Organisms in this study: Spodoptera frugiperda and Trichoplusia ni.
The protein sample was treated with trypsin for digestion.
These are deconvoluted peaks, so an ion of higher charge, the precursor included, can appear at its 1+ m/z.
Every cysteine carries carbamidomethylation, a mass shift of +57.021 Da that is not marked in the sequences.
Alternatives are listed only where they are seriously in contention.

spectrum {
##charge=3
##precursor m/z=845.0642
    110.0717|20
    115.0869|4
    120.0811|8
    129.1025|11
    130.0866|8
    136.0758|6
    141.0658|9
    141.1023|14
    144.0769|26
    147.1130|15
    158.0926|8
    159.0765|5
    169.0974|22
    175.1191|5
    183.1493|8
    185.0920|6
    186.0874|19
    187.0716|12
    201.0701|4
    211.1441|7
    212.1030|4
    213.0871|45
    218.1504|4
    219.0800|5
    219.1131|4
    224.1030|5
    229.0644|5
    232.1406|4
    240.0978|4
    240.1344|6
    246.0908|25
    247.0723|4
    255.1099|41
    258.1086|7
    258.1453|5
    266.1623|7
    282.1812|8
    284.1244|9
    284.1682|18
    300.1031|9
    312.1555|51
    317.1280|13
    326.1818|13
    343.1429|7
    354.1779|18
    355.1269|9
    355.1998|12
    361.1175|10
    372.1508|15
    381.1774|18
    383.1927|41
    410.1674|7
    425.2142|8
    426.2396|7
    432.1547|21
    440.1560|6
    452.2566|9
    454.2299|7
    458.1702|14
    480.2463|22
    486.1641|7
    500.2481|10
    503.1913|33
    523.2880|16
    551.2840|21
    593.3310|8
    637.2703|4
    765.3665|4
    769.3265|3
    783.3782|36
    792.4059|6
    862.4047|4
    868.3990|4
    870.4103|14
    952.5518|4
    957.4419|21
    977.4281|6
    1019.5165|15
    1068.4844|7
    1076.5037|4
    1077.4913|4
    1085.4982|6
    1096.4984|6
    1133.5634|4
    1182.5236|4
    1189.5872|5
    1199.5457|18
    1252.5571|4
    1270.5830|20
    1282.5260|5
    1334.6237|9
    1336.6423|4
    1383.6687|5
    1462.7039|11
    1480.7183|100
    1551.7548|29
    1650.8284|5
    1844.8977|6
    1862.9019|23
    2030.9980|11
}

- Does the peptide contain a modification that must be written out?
  Modifications to report: none.

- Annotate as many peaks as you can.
  147.1130 -> y1 +K; 284.1682 -> y2 +H; 500.2481 -> y4 +SE; 783.3782 -> y6 +PW; 870.4103 -> y7 +S; 957.4419 -> y8 +S; 1085.4982 -> y9 +Q; 1199.5457 -> y10 +N; 1270.5830 -> y11 +A; 1383.6687 -> y12 +L; 1480.7183 -> y13 +P; 1551.7548 -> y14 +A; 1650.8284 -> y15 +V; 1862.9019 -> y17 +PD; 2030.9980 -> y19 +PA; 187.0716 -> b2 +AD; 432.1547 -> b4 +MN; 503.1913 -> b5 +A; 129.1025 -> y1-H2O; 130.0866 -> y1-NH3; 266.1623 -> y2-H2O; 765.3665 -> y6-H2O; 1068.4844 -> y9-NH3; 1182.5236 -> y10-NH3; 1462.7039 -> y13-H2O; 1844.8977 -> y17-H2O; 300.1031 -> b3-H2O; 486.1641 -> b5-NH3; 159.0765 -> a2; 141.1023 -> int(AP-CO); 158.0926 -> int(NA-CO); 169.0974 -> int(AP); 183.1493 -> int(PL-CO); 185.0920 -> int(SP); 186.0874 -> int(NA); 211.1441 -> int(PL); 213.0871 -> int(PD); 219.0800 -> int(DM-CO); 240.1344 -> int(APA); 246.0908 -> int(MN); 247.0723 -> int(DM); 282.1812 -> int(APL); 284.1244 -> int(APD); 312.1555 -> int(PDV); 317.1280 -> int(MNA); 354.1779 -> int(NAPA); 361.1175 -> int(DMN); 381.1774 -> int(PAPD); 383.1927 -> int(APDV); 480.2463 -> int(PAPDV); 551.2840 -> int(PAPDVA); 593.3310 -> int(PDVAPL); 637.2703 -> int(PWSEH); 110.0717 -> H immonium

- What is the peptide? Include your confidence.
  ADMNAPAPDVAPLANQSSPWSEHK
ID confidence: 99%

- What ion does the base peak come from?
  The peak at m/z 1480.7183 is the ion y13, which here means the last 13 residues (PLANQSSPWSEHK), charge 1+.